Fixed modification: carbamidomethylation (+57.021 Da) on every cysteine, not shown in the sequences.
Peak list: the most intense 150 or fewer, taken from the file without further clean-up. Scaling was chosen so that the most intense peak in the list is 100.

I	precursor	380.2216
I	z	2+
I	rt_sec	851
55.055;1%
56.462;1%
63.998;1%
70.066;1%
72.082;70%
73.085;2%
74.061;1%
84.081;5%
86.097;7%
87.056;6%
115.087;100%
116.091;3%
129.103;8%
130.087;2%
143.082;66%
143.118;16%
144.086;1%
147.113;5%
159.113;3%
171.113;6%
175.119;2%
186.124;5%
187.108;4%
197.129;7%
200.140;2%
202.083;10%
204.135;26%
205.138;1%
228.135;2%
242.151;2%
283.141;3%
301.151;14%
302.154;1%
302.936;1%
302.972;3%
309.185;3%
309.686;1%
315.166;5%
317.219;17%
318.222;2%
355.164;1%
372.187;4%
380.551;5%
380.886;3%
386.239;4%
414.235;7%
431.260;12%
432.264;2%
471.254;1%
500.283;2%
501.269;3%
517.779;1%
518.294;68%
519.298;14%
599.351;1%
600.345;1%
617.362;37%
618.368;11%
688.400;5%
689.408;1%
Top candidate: AAVSNLGK
Assignment confidence: 0.99
Mods: none | Molecular formula: C32H58N10O11 | Calculated monoisotopic mass: 758.4287 Da | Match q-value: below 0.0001 | Protein match: Oxidoreductase short-chain type dehydrogenase/reductase (FRAAL4633, Q0RGW1) | Organism: Frankia alni | Order taken from the database: none
Assignments: 72.082 is immonium V; 73.085 is immonium V M+1; 84.081 is immonium K-17; 86.097 is immonium L/I; 87.056 is immonium N; 115.087 is a2; 116.091 is a2 M+1; 129.103 is y1-18; 130.087 is y1-17; 143.082 is b2; 143.118 is int AV-28; 144.086 is b2 M+1; 147.113 is y1; 171.113 is int AV; 186.124 is y2-18; 187.108 is y2-17; 200.140 is int NL-28; 202.083 is int SN; 204.135 is y2; 205.138 is y2 M+1; 228.135 is int NL; 242.151 is b3; 283.141 is int VSN-18; 301.151 is int VSN; 302.154 is int VSN M+1; 309.185 is y6^2+; 309.686 is y6^2+ M+1; 315.166 is int SNL; 317.219 is y3; 318.222 is y3 M+1; 372.187 is int AVSN; 414.235 is y4-17; 431.260 is y4; 432.264 is y4 M+1; 500.283 is y5-18; 501.269 is y5-17; 518.294 is y5; 519.298 is y5 M+1; 599.351 is y6-18; 617.362 is y6; 618.368 is y6 M+1; 688.400 is y7; 689.408 is y7 M+1

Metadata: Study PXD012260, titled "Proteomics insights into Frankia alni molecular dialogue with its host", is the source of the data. Source organism: Frankia alni ACN14a. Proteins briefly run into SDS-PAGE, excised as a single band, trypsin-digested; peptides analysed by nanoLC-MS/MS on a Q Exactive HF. Sample details: strain: ACN14a. Protein cleavage by trypsin.